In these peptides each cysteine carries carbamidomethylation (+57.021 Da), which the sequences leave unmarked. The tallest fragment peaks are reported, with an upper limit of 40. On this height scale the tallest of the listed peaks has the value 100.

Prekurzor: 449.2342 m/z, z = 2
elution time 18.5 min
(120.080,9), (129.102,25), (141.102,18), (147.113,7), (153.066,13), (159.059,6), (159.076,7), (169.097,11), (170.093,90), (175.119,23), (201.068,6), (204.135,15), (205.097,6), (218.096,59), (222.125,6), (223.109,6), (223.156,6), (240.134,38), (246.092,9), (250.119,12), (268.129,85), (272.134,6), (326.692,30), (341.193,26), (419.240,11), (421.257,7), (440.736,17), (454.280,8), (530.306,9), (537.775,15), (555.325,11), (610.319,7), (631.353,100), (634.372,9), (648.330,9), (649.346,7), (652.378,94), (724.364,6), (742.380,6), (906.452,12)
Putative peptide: NMPTIHGK
Posterior probability: 0.99
Runners-up: none found
PTMs: none
Molecular formula: C38H64N12O11S
Backbone bonds with an ion: 6 of 7
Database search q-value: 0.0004
Protein: Vitellogenin domain-containing protein (apobb.1, A0A8C4GX89)
Protein positions: 164-171
Taxon: Dicentrarchus labrax
Neutral mass: 896.454 Da
Order not fixed by the main ion series: N1-M2
Peak annotations: y6 (652.378) | a2 (218.096) | y6²⁺ (326.692) | y3 (341.193) | y1-H2O (129.102) | y2 (204.135) | y5 (555.325) | b2 (246.092) | y6-H2O (634.372) | y4 (454.280) | y1 (147.113)

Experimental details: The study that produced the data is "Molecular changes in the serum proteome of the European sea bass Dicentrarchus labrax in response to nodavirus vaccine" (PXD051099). Organism(s): Dicentrarchus labrax. Sample details: material: blood serum. Proteins were subjected to digestion with trypsin. The measurements were made on Orbitrap Exploris 480.